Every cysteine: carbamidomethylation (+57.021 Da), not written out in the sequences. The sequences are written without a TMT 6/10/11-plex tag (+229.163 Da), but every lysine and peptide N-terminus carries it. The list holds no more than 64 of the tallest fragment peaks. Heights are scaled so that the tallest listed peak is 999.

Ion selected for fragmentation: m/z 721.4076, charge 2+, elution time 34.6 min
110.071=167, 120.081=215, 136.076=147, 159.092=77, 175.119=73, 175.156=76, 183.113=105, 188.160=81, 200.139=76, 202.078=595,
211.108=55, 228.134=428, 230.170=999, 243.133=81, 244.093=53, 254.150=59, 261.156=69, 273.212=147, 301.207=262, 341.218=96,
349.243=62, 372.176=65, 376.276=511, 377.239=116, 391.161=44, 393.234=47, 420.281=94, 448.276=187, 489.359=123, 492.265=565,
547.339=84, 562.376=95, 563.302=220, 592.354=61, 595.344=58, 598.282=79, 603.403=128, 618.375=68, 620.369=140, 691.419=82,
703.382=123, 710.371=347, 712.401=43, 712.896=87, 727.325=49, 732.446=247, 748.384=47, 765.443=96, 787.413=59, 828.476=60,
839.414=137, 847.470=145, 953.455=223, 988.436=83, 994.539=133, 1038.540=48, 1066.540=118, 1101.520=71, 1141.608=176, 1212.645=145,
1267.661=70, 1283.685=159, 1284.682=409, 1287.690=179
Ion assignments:
- Imm-F, 120.081
- whole tag, 230.170
- a_1, 273.212
- b_1, 301.207
- y_1, 376.276
- a_2, 420.281
- b_2, 448.276
- y_2, 489.359
- b_3, 595.344
- y_3, 603.403
- b_4, 710.371
- precursor-H2O²⁺, 712.401
- precursor-NH3²⁺, 712.896
- y_4, 732.446
- b_5, 839.414
- y_5, 847.470
- b_6, 953.455
- y_6, 994.539
- a_7, 1038.540
- b_7, 1066.540
- y_7, 1141.608
Best hit: AFFDENIK
P(correct): 0.99
Other possibilities: none found
Modifications: only the fixed ones
Molecular formula: C62[13C]8H106N12[15N]2O18
Calculated mass: 1440.8019 Da
Bond coverage: 7 of 7

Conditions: The origin of the sample is Chryseobacterium sp. P567. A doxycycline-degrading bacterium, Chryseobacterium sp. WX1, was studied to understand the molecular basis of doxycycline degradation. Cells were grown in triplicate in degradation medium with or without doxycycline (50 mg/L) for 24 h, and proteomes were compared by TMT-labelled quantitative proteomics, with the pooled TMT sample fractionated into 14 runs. Experimental condition: strain: WX1; material: cells; time: 24 h; medium: doxycycline degradation medium. Proteins were cut into peptides with trypsin. Mass spectrometer Orbitrap Exploris 480, fragmentation HCD.